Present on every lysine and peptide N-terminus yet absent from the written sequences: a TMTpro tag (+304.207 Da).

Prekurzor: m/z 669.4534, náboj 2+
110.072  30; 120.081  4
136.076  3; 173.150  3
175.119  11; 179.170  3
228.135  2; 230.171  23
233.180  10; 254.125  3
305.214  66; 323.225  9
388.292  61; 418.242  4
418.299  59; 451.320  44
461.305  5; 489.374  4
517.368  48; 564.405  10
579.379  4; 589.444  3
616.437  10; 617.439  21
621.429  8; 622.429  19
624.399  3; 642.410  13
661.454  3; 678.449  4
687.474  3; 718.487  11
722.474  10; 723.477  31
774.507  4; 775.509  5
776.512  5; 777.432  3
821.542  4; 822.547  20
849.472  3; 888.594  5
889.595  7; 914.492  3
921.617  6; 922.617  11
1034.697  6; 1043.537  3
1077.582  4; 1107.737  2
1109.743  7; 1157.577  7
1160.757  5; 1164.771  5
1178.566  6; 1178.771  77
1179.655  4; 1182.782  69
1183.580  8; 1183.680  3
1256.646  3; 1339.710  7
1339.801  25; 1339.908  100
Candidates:
- LVVTGLK: 98%
Precursor error: -1.2 ppm
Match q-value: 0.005
Protein: Titin (TTN, Q8WZ42)
Taxon: Homo sapiens
Neutral mass: 1336.892 Da
Residues the ladder does not order: none
Fragment ions:
whole tag: 305.214
b1: 418.299
y1: 451.320
a2: 489.374
b2: 517.368
y2: 564.405
b3: 616.437
y3: 621.429
y4: 722.474
b5: 774.507
y5: 821.542

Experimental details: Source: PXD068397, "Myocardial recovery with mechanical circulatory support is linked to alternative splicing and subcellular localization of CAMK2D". The biological source of the sample is Homo sapiens. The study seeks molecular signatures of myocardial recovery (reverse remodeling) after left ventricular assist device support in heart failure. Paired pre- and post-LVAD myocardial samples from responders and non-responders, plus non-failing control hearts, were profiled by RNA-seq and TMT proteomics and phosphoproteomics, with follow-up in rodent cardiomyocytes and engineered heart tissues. Proteolysis: trypsin. Measurements were performed with Q Exactive HF-X as the instrument. Fragment m/z values are singly charged equivalents where a charge could be assigned, and as recorded otherwise.